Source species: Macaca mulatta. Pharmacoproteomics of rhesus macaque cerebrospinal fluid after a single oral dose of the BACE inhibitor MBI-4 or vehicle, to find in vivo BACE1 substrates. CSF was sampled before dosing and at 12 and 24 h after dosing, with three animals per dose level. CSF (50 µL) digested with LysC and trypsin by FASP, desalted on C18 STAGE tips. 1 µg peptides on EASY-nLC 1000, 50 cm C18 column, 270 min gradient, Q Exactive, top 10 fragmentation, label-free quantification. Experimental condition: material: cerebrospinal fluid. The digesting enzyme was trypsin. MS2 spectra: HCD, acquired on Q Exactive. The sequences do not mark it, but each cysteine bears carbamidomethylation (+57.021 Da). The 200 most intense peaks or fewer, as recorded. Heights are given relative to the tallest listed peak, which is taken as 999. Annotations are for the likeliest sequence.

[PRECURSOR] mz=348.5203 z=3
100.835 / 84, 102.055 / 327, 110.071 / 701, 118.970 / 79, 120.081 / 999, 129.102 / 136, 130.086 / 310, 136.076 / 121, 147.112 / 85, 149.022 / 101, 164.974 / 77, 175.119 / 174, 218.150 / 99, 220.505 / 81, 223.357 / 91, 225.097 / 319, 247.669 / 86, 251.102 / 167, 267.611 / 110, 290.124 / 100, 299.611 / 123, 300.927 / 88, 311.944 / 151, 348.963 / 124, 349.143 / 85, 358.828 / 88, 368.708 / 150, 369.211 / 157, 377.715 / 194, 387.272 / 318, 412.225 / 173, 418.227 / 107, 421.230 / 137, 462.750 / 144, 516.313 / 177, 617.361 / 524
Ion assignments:
mz,ion
175.119,y1
387.272,y3
516.313,y4
617.361,y5
377.715,y6^2
421.230,y7^2
368.708,y6-H2O^2
412.225,y7-H2O^2
462.750,y8-H2O^2
102.055,imm. E
110.071,imm. H
Assignment: TTSHTELVR
Probability: 99%
Runners-up: none
Modifications: none
Error: -1.6 ppm
Observed mass: 1042.539 Da
Residues the ladder does not order: L7-V8